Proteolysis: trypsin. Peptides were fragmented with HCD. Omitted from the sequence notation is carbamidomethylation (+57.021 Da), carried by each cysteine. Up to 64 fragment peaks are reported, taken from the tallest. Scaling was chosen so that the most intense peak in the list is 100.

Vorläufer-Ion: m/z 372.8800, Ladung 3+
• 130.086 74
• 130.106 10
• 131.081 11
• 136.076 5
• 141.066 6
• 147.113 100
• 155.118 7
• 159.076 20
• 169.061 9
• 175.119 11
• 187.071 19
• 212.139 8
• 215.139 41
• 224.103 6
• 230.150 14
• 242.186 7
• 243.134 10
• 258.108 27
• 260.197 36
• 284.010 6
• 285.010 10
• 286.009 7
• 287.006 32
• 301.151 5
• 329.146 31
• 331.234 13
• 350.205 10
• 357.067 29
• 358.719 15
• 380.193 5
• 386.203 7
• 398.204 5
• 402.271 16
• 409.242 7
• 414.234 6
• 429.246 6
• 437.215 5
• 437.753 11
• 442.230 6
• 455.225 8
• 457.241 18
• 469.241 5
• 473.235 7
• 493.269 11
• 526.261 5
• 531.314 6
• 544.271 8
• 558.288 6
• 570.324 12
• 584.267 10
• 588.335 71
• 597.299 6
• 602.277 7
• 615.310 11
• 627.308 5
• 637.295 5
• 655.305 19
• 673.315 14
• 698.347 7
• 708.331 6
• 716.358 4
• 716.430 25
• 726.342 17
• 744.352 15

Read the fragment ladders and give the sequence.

The precursor's neutral mass is 1115.618 Da, given m/z 372.8800 and charge 3+.

Reading from the C-terminal end, the y series starts at water plus a proton (19.018):
y1 147.113: +128.095 = K
y2 260.197: +113.084 = L/I
y3 331.234: +71.037 = A
y4 402.271: +71.037 = A
y5 531.314: +129.043 = E
y6 588.335: +57.021 = G
y7 716.430: +128.095 = K
Going from the last y ion to the whole peptide (MH+): 400.20 = unidentified residues

These steps get as far as <400.20>KGEAALK, leaving the gaps open. Leu and Ile weigh the same, so both are written L.

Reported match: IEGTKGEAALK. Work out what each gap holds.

The gap of 400.20 is IEGT, calculated 400.196.
Whole peptide: calculated 1115.619 Da, measured 1115.618.

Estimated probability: 99%
Peak annotations: 130.086: y1-NH3 | 131.081: GT-CO internal | 141.066: GT-H2O internal | 147.113: y1 | 159.076: GT internal | 169.061: EG-H2O internal | 187.071: EG internal | 212.139: TK-H2O internal | 215.139: a2 | 230.150: TK internal | 242.186: y2-H2O | 243.134: b2 | 258.108: GEA internal | 260.197: y2 | 329.146: GEAA internal | 331.234: y3 | 350.205: y7-NH3++ | 358.719: y7++ | 386.203: KGEA internal | 402.271: y4 | 409.242: y8++ | 437.753: y9++ | 493.269: y10-H2O++ | 531.314: y5 | 570.324: y6-H2O | 588.335: y6 | 716.430: y7